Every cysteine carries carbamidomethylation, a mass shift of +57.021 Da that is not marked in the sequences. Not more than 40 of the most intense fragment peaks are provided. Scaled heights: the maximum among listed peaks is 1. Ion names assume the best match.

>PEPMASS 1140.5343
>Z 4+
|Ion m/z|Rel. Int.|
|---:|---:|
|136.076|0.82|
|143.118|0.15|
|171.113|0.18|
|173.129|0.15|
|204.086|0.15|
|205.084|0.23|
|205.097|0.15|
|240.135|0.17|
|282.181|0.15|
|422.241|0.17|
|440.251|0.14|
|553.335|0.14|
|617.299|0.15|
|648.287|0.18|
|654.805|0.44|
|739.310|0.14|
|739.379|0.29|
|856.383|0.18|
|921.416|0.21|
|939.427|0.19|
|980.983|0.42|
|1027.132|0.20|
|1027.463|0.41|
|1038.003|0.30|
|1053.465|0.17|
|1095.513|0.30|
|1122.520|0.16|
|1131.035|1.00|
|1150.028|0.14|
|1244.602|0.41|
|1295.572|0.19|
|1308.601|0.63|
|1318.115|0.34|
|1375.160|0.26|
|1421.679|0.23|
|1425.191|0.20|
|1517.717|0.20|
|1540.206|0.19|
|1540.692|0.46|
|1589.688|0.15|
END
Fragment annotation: nothing assigned
Possible sequences: unidentified
Precursor neutral mass: 4558.108 Da

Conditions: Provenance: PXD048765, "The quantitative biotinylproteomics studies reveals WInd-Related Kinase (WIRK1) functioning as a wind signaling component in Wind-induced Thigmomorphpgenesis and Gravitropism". The analysed material came from Arabidopsis thaliana. Sample details: material: aerial parts; treatment: wind 4 m/s for 5 min; genotype: MKK1-TurboID transgenic. Spectrometer: Orbitrap Fusion Lumos.